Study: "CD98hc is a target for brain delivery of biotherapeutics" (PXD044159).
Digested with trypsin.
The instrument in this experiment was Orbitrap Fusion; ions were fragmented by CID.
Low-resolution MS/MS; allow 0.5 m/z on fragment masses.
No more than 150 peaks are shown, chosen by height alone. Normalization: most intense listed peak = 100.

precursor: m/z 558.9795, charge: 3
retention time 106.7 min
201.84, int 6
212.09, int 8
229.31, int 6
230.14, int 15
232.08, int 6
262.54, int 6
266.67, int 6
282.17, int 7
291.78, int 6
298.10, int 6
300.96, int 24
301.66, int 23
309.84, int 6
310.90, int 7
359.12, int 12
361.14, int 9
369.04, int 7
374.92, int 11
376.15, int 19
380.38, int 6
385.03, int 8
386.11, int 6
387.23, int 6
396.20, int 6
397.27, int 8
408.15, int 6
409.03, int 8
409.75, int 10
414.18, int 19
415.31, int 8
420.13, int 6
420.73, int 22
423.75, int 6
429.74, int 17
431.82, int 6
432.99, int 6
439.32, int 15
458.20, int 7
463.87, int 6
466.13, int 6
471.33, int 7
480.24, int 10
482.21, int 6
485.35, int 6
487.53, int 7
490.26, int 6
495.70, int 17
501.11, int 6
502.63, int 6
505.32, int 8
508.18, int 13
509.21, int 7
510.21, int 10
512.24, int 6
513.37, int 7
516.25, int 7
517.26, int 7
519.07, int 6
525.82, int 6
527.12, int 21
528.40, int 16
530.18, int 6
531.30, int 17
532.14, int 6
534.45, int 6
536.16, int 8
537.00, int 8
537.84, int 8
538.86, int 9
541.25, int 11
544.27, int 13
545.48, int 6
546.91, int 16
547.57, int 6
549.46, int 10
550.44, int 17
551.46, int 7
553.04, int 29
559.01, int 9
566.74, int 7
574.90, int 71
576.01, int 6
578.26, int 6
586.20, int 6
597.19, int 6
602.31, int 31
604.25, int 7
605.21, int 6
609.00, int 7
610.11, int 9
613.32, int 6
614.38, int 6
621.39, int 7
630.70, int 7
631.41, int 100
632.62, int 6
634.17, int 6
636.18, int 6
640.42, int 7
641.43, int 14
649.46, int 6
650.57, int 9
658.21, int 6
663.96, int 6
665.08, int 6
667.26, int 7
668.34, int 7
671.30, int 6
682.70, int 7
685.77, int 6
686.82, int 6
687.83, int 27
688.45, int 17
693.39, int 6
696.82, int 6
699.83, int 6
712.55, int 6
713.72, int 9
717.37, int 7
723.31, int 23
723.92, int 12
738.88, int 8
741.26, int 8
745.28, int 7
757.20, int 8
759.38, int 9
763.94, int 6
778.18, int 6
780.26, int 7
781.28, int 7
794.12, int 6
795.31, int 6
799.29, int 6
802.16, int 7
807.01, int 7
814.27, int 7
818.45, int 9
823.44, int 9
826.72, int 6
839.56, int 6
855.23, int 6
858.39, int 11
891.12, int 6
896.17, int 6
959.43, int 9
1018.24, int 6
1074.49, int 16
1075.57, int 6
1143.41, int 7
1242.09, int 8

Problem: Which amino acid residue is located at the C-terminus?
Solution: K (lysine).

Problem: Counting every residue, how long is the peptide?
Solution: 13 amino acid residues.

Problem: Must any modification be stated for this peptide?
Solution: Yes, it has a TMT 6/10/11-plex tag on K13.

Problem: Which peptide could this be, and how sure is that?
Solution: DNALLSAIEESRK[TMT6plex] (99%)

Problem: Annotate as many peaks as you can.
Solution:
631.41,y9++
574.90,y8++
602.31,y3-NH3
553.04,parent-H2O+++
687.83,y10++
300.96,b3
723.31,y11++
527.12,b5
376.15,y1
414.18,b4
531.30,y7++
495.70,y6++
439.32,y5++
230.14,b2
641.43,b12-H2O++
359.12,y1-NH3
374.92,y4++
510.21,b5-NH3
650.57,b12++
1143.41,b11

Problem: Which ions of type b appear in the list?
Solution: b2, b3, b4, b5, b11 and b12.